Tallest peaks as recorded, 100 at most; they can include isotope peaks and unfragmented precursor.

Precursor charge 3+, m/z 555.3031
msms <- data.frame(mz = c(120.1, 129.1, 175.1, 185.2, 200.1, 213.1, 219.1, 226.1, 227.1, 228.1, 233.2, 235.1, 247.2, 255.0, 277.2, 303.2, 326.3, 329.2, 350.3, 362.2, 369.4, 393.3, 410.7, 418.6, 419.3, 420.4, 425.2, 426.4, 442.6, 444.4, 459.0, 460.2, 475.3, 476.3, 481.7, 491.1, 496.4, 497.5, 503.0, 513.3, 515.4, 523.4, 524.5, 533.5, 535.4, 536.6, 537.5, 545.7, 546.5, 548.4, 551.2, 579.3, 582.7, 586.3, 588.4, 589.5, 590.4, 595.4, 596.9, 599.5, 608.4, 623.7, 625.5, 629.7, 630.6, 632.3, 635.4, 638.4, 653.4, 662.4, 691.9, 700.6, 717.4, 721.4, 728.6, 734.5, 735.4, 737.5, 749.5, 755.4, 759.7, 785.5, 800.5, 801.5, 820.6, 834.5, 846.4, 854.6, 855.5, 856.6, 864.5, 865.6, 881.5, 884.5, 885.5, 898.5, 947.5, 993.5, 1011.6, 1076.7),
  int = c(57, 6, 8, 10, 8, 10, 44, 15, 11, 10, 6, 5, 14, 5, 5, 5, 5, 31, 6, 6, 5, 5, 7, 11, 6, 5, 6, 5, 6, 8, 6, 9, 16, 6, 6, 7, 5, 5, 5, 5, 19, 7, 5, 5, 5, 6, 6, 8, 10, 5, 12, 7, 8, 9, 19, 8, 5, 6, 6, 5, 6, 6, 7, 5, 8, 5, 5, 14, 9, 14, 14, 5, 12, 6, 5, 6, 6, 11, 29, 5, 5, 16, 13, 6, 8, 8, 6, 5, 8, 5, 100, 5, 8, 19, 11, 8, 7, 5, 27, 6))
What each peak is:
y2+ +RK 303.2
y4+ +GD 475.3
y5+ +L 588.4
y6+ +E 717.4
y7+ +F 864.5
y8+ +F 1011.6
b6+ 653.4
b7+ +F 800.5
b8+ +F 947.5
b9+ +E 1076.7
b10++ +L 595.4
y1-H2O+ 129.1
b5-NH3+ 535.4
b6-H2O+ 635.4
a2+ 200.1
imm F 120.1
y4+ iso1 476.3
y5+ iso1 589.5
b7+ iso1 801.5
y7+ iso1 865.6
Best candidate: LNRPATFFELGDRK - very strong, 99%
Precursor mass error: +2.0 ppm; Protein match: SWI2/SNF2 ISWI-like (AT hook) (TGME49_273870, S8F5C2); Residues: 760-773; Species: Toxoplasma gondii; Neutral mass: 1662.887 Da; Residues the ladder does not order: L1-T6, G11-D12, R13-K14

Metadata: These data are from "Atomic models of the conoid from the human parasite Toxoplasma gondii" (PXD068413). The biological material was derived from Toxoplasma gondii. Protease for the digest: trypsin. Instrument for these spectra: Orbitrap Eclipse. The fragment scans are low resolution (about ±0.5 m/z).